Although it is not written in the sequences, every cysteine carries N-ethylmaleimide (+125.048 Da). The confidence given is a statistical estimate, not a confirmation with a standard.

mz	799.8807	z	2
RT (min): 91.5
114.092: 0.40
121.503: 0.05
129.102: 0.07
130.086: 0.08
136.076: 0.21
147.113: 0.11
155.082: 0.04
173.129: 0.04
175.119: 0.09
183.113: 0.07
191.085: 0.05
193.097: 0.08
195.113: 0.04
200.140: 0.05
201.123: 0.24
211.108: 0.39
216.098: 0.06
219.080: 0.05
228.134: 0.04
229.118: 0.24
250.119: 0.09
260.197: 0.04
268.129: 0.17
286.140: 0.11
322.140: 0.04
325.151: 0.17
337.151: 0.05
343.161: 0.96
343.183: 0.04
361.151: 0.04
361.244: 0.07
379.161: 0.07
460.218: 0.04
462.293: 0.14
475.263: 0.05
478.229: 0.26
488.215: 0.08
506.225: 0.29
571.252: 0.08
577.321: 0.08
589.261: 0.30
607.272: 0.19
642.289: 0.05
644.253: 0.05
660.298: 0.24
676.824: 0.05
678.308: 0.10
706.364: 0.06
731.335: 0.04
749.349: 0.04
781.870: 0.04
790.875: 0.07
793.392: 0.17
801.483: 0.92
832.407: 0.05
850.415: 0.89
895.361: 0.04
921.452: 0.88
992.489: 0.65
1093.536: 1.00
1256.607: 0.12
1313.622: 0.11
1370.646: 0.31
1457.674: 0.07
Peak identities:
  147.113 y1+
  260.197 y2+
  361.244 y3+
  462.293 y4+
  577.321 y5+
  706.364 y6+
  793.392 y7+
  850.415 y8+
  921.452 y9+
  992.489 y10+
  1093.536 y11+
  1256.607 y12+
  1313.622 y13+
  1370.646 y14+
  1457.674 y15+
  229.118 b2+
  286.140 b3+
  343.161 b4+
  506.225 b5+
  607.272 b6+
  678.308 b7+
  749.349 b8+
  129.102 y1-H2O+
  130.086 y1-NH3+
  832.407 y8-H2O+
  676.824 y14-H2O++
  211.108 b2-H2O+
  268.129 b3-H2O+
  325.151 b4-H2O+
  488.215 b5-H2O+
  589.261 b6-H2O+
  660.298 b7-H2O+
  731.335 b8-H2O+
  114.092 a1+
  201.123 a2+
  478.229 a5+
  790.875 prec-H2O++
  216.098 internal-AGS
  322.140 internal-GYT
  379.161 internal-GGYT
  136.076 Imm-Y
Candidate sequences:
* [Acetyl]-VSGGYTAAGSEDTTIK - 80%
* something else - 20%
Measured neutral mass: 1597.747 Da

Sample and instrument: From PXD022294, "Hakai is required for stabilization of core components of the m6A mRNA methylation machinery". Sample source (organism): Drosophila melanogaster. Sample conditions: strain: S2R+; material: cells; genotype: control knockdown (lacZ dsRNA). Protein cleavage by trypsin. Data were collected with HCD fragmentation on Q Exactive Plus.